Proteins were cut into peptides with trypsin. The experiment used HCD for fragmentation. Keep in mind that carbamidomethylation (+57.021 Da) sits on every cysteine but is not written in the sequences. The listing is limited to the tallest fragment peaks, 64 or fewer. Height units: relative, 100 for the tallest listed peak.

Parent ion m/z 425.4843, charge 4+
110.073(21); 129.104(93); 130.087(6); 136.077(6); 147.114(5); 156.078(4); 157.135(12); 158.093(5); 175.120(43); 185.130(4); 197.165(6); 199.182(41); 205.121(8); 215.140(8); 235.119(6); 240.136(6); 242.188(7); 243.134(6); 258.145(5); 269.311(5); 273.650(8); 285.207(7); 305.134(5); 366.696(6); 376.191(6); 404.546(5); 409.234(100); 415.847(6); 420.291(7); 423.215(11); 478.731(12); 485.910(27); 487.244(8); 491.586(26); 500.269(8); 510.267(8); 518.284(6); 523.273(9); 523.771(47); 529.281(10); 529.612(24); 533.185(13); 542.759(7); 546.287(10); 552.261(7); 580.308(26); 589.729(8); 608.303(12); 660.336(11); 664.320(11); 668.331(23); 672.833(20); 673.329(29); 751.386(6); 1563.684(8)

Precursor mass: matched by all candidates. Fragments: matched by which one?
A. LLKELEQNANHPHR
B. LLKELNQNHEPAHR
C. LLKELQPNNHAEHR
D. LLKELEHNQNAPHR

Best fit: A
Matched b and y ion counts: 12 for A, 5 for B, 5 for C and 8 for D.

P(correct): 0.99
Matched peaks: 409.234 [y_3] | 175.120 [y_1] | 199.182 [a_2] | 673.329 [y_11²⁺+i] | 491.586 [y_12³⁺] | 110.073 [H immonium] | 672.833 [y_11²⁺] | 608.303 [y_10²⁺] | 478.731 [y_8-NH3²⁺] | 664.320 [y_11-NH3²⁺] | 660.336 [y_5] | 423.215 [y_7²⁺] | 529.281 [y_13³⁺] | 546.287 [y_4] | 487.244 [y_8²⁺] | 215.140 [internal EL-CO] | 273.650 [y_4²⁺] | 205.121 [y_3²⁺] | 542.759 [y_9-H2O²⁺] | 242.188 [internal LK] | 243.134 [internal EL] | 240.136 [internal KE-H2O] | 235.119 [internal HP] | 258.145 [internal KE] | 158.093 [y_1-NH3]